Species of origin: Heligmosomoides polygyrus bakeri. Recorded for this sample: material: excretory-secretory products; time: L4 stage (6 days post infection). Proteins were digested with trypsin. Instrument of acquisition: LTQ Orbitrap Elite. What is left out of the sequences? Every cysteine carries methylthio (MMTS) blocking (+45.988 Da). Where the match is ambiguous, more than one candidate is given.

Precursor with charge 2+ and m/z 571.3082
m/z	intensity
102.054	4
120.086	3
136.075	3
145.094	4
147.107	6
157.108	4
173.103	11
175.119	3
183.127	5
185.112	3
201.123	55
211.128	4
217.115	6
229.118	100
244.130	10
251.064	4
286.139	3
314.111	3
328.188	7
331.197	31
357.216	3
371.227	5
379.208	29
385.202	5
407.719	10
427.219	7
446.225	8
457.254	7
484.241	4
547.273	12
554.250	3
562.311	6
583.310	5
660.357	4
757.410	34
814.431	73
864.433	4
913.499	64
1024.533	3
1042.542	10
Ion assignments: 331.197 [y3 +PSK], 446.225 [y4 +D], 547.273 [y5 +T], 660.357 [y6 +L], 757.410 [y7 +P], 379.208 [y7²⁺], 814.431 [y8 +G], 407.719 [y8²⁺], 913.499 [y9 +V], 457.254 [y9²⁺], 1042.542 [y10 +E], 229.118 [b2 +VE], 328.188 [b3 +V], 1024.533 [y10-H2O], 201.123 [a2], 286.139 [int. EVG], 427.219 [int. PLTD], 102.054 [immonium E]
Peptide candidates:
  VEVGPLTDPSK (0.99)
PTMs: none | Elemental formula: C50H84N12O18 | Error: -0.7 ppm | Share of listed intensity explained: 82% | Protein's organism: Heligmosomoides polygyrus | Measured neutral mass: 1140.602 Da